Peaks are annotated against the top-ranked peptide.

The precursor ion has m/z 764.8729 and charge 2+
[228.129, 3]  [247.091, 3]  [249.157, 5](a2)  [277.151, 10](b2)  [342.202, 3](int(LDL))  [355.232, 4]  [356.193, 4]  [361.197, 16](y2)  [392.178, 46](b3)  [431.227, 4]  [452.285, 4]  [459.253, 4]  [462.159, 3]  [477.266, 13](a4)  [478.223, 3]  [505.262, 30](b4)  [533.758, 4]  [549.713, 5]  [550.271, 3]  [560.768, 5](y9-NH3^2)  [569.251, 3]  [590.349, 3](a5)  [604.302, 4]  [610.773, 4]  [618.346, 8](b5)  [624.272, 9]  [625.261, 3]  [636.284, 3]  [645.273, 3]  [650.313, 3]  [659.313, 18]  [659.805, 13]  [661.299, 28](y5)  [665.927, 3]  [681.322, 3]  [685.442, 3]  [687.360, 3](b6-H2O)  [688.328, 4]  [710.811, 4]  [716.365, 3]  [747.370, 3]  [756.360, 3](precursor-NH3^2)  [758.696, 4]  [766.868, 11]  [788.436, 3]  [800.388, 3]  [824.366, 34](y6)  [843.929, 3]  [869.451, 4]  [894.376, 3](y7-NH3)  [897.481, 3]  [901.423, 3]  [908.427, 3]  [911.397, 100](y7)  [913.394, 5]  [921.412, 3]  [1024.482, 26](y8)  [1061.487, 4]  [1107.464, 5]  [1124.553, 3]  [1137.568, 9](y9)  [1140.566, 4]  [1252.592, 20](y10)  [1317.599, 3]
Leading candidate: YLDLISYGQDWR
How sure: 0.99
Mods: none
Intensity explained: 65%
Residues whose order the peaks leave open: Y1-L2, G8-D10, W11-R12

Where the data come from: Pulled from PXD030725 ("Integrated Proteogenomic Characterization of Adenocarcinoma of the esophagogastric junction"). Organism(s): Homo sapiens. Digested with trypsin. Which instrument? autoflex.